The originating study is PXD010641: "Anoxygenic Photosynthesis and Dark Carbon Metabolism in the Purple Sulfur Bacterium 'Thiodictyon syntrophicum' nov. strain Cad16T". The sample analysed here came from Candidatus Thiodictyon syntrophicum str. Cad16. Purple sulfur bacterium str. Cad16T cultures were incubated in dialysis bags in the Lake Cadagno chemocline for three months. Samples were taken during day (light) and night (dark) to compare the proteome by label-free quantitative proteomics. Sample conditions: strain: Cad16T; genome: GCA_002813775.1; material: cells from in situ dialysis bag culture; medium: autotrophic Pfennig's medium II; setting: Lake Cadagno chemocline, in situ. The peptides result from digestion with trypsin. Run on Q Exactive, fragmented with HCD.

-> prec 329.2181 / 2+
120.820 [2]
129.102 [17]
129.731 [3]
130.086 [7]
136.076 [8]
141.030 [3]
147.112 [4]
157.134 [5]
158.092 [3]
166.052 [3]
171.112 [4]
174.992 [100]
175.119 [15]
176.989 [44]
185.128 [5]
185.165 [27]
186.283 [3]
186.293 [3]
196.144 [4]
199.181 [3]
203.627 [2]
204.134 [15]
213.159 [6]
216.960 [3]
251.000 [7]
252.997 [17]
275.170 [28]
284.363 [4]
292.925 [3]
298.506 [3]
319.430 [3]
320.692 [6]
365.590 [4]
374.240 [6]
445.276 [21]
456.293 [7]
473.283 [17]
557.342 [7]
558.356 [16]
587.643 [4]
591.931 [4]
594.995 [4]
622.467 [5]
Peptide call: VLAVAGK (99%)
Matched intensity: 32%
Backbone bonds with an ion: 6 of 6
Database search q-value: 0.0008
Observed mass: 656.422 Da
Peak annotations: [(147.112, "y1"), (204.134, "y2"), (275.170, "y3"), (374.240, "y4"), (445.276, "y5"), (558.356, "y6"), (213.159, "b2"), (129.102, "y1-H2O"), (130.086, "y1-NH3"), (185.165, "a2")]